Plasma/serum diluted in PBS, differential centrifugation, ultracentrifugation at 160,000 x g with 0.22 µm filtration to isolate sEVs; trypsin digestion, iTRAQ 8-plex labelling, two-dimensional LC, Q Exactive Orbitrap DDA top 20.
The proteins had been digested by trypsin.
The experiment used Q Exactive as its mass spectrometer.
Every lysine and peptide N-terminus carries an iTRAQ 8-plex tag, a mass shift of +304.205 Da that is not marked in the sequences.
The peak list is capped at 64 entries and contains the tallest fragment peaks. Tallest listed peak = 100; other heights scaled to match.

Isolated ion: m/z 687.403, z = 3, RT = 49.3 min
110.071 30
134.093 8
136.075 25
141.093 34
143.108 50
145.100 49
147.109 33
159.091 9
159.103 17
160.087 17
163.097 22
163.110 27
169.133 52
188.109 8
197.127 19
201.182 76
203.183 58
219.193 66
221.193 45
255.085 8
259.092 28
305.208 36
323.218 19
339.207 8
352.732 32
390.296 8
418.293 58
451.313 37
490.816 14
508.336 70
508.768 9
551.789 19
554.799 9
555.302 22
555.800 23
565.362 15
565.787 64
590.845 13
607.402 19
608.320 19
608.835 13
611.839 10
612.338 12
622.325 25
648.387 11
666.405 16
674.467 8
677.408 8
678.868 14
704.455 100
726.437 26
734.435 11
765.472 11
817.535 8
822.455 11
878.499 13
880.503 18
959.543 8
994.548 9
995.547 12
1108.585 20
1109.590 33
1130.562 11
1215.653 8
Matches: no peptide assigned